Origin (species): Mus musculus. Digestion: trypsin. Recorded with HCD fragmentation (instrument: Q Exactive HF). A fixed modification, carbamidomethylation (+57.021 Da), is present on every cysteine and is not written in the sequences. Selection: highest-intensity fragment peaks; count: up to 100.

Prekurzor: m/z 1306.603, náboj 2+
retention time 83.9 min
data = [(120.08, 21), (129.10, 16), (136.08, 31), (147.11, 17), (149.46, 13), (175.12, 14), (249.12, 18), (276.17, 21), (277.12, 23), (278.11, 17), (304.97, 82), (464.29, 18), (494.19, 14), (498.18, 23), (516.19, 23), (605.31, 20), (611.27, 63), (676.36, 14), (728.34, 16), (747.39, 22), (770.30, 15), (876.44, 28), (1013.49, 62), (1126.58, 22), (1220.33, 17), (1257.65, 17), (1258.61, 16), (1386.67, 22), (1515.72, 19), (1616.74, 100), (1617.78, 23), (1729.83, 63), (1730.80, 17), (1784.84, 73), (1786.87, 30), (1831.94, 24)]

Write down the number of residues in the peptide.
A total of 22 residues.

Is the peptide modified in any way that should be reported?
No.

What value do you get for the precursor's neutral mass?
Computed: 2611.191 Da. Method: (m/z − 1.00728) × 2.

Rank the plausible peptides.
#1 EFYNTDIITEEMLHEAASLETR, 99%

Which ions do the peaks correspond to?
120.08 (immonium F) | 136.08 (immonium Y) | 175.12 (y1) | 249.12 (a2) | 276.17 (y2) | 277.12 (b2) | 278.11 (int(YN)) | 494.19 (int(YNTD)) | 605.31 (y5) | 676.36 (y6) | 747.39 (y7) | 770.30 (b6) | 876.44 (y8) | 1013.49 (y9) | 1126.58 (y10) | 1257.65 (y11) | 1386.67 (y12) | 1515.72 (y13) | 1616.74 (y14) | 1729.83 (y15)